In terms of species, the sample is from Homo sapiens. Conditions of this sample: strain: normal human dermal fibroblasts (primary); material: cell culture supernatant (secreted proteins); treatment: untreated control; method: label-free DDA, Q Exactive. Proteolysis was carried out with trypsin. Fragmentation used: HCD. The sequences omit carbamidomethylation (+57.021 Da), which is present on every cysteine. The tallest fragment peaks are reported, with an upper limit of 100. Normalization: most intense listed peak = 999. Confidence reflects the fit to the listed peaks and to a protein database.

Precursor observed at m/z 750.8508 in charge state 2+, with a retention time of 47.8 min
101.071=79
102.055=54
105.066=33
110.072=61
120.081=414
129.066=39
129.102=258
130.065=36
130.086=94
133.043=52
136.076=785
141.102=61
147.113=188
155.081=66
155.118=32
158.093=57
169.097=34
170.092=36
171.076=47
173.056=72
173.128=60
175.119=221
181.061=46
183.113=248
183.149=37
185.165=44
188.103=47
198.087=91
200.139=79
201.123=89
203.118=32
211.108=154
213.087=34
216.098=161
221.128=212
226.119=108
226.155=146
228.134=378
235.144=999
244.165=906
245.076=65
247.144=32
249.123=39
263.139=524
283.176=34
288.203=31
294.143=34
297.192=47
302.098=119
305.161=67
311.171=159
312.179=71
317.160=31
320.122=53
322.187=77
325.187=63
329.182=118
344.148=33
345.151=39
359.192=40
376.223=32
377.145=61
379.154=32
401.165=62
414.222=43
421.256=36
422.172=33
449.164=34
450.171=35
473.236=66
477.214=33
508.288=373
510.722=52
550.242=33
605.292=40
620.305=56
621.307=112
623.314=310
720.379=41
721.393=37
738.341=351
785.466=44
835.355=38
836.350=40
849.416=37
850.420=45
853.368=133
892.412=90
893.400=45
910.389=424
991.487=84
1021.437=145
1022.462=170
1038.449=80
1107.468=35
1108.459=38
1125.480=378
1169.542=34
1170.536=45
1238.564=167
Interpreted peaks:
175.119 y1 +R
322.187 y2 +F
421.256 y3 +V
508.288 y4 +S
623.314 y5 +D
738.341 y6 +D
853.368 y7 +N[Deamidated]
910.389 y8 +G
1038.449 y9 +Q
1125.480 y10 +S
1238.564 y11 +I
263.139 b2 +YV
376.223 b3 +I
158.093 y1-NH3
305.161 y2-NH3
835.355 y7-H2O
510.722 y9-H2O(2+)
1107.468 y10-H2O
1108.459 y10-NH3
235.144 a2
173.056 internal GN[Deamidated]
173.128 internal IS-CO
183.113 internal IS-H2O
188.103 internal SQ-CO
198.087 internal SQ-H2O
201.123 internal IS
216.098 internal SQ
247.144 internal VF
311.171 internal ISQ-H2O
329.182 internal ISQ
101.071 Imm-Q
120.081 Imm-F
136.076 Imm-Y
Best hit: YVISQGN[Deamidated]DDSVFR (0.99)
Molecular formula: C65H97N17O24; Error: -1.5 ppm; Matched intensity: 55%; Backbone bonds with an ion: 11 of 12; Species: Homo sapiens; Measured neutral mass: 1499.687 Da